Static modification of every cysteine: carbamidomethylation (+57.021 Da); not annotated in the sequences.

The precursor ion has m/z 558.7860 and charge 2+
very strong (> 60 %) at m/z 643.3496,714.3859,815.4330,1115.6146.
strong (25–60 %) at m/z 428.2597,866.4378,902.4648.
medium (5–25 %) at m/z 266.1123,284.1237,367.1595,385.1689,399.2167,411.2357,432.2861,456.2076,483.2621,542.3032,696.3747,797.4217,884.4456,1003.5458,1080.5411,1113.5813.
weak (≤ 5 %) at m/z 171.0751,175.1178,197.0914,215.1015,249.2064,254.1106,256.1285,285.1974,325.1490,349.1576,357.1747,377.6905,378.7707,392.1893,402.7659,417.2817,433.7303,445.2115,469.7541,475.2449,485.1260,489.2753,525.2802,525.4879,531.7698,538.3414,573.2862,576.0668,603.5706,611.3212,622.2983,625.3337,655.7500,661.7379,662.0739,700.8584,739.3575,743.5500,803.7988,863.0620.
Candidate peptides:
* [Acetyl]-ATSTATNPGVR - 0.99
Bonds covered: 7 of 10 | Protein's organism: Physcomitrium patens | Precursor neutral mass: 1115.557 Da | Residues the ladder does not order: A1-T2, P8-V10
Interpreted peaks:
175.12,y1+
197.09,b2-H2O+
215.10,b2+
284.12,b3-H2O+
385.17,b4-H2O+
399.22,y8-H2O++
411.24,y4-NH3+
428.26,y4+
456.21,b5-H2O+
525.28,y5-NH3+
542.30,y5+
625.33,y6-H2O+
643.35,y6+
696.37,y7-H2O+
714.39,y7+
797.42,y8-H2O+
815.43,y8+
902.46,y9+

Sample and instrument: The sample is from Physcomitrium patens. The peptides result from digestion with trypsin. The experiment used LTQ Orbitrap Velos as its mass spectrometer.